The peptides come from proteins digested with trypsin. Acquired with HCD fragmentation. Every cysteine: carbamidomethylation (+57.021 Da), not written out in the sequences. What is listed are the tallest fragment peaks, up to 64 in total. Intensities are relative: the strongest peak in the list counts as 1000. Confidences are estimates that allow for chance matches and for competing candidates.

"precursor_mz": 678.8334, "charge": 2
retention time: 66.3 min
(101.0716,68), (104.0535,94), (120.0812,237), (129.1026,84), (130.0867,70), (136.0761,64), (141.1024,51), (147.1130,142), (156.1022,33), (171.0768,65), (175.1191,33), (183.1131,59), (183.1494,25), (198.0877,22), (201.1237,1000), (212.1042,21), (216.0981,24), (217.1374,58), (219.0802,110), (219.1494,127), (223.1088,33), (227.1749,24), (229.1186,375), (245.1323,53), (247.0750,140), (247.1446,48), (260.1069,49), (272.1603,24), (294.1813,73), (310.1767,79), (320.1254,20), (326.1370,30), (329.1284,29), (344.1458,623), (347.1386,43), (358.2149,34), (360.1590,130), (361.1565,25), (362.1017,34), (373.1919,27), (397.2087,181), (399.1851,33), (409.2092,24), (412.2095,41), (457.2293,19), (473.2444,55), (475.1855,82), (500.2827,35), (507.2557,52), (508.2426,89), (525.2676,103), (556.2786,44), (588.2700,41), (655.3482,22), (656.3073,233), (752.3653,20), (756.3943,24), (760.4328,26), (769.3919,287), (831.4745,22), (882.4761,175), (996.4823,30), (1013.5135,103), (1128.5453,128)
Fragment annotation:
101.0716	immonium Q
104.0535	immonium M
129.1026	y1-H2O
130.0867	y1-NH3
136.0761	immonium Y
147.1130	y1
198.0877	int. QS-H2O
201.1237	a2
216.0981	int. QS
217.1374	int. ML-CO
219.0802	int. DM-CO
227.1749	int. LL
229.1186	b2
245.1323	int. ML
247.0750	int. DM
260.1069	int. MQ
310.1767	y2
326.1370	b3-H2O
329.1284	int. MQS-H2O
344.1458	b3
347.1386	int. MQS
358.2149	int. MLL
360.1590	int. LDM
373.1919	int. LMQ
397.2087	y3
473.2444	int. LDML
475.1855	b4
507.2557	y4-H2O
508.2426	y4-NH3
525.2676	y4
588.2700	b5
656.3073	y5
752.3653	y6-NH3
769.3919	y6
882.4761	y7
996.4823	y8-NH3
1013.5135	y8
1128.5453	y9
Top candidate: DLDMLLMQSYK - 0.99
Chemical formula: C59H97N13O19S2 | Calculated monoisotopic mass: 1355.6465 Da | Error: +4.2 ppm